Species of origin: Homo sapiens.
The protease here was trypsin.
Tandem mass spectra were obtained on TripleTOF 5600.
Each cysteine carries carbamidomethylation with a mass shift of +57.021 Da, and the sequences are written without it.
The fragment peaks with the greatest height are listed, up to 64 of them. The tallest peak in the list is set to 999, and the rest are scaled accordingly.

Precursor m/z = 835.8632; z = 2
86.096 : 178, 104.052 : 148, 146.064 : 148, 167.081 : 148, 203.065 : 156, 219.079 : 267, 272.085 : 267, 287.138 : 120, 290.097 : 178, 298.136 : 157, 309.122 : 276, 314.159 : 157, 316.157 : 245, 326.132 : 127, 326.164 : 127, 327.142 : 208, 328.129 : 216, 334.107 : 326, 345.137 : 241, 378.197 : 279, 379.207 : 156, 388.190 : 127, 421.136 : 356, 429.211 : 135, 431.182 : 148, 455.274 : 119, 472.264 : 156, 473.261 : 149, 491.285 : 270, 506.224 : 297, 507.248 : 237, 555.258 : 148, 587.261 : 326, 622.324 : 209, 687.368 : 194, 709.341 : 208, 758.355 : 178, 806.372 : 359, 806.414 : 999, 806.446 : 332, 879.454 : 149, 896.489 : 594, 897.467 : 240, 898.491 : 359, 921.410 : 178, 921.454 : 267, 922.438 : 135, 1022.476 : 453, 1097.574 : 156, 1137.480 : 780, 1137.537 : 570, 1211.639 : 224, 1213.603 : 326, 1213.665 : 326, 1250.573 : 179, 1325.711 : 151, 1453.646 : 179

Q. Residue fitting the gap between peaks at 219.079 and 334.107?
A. Between the peaks lies a gap of 115.028, matching aspartate (D), for which the residue mass is 115.027.

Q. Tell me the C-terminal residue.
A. K = lysine.

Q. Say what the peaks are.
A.
86.096 L/I immonium
104.052 M immonium
219.079 b2
272.085 internal SDS-H2O
290.097 internal SDS
334.107 b3
378.197 y4
421.136 b4
491.285 y5
622.324 y6
709.341 y7
806.414 y8
1022.476 y10
1250.573 y12

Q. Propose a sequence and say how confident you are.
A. MSDSLDTDPSMLGSSK
ID confidence: 0.99

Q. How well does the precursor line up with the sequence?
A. Expected m/z 835.8660; deviation -3.4 ppm.